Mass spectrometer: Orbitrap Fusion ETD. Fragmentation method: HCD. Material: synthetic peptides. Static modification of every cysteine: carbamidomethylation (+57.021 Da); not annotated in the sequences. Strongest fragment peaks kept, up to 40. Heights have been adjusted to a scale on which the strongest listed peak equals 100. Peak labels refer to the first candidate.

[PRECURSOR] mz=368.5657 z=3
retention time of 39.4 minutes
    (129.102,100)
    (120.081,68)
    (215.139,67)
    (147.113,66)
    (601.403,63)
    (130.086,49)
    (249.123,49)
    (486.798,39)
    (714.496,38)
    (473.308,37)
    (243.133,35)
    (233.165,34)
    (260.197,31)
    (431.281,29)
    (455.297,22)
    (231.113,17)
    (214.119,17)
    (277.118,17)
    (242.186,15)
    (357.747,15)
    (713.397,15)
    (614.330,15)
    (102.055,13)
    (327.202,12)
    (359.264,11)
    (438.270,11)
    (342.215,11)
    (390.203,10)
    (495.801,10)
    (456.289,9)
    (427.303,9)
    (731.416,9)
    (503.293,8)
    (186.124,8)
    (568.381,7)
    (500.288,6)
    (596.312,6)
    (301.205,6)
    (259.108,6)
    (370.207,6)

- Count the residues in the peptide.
  9 residues.

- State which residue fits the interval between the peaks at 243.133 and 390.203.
  Between the peaks lies a gap of 147.070, matching phenylalanine (F), for which the residue mass is 147.068.

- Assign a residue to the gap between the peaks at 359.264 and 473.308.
  Spacing 114.044 -> asparagine (N), residue mass 114.043.

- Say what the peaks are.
  102.055 [immonium E], 120.081 [immonium F], 129.102 [y1-H2O], 130.086 [y1-NH3], 147.113 [y1], 186.124 [internal NV-CO], 214.119 [internal NV], 215.139 [a2], 242.186 [y2-H2O], 243.133 [b2], 249.123 [internal EF-CO], 259.108 [internal EF-H2O], 260.197 [y2], 277.118 [internal EF], 301.205 [y5²⁺], 327.202 [internal NVL], 342.215 [internal KNV], 357.747 [y6²⁺], 359.264 [y3], 390.203 [b3], 431.281 [y7²⁺], 455.297 [y4-H2O], 473.308 [y4], 486.798 [y8-H2O²⁺], 495.801 [y8²⁺], 503.293 [internal FLKN], 601.403 [y5]

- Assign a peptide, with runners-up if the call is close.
  1. LEFLKNVLK, 99%

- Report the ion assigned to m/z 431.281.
  The identity of the m/z 431.281 peak is y7²⁺: the last 7 residues (FLKNVLK), charge 2+.

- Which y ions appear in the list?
  y1, y2, y3, y4, y5, y6, y7 and y8.

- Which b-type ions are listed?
  b2 and b3.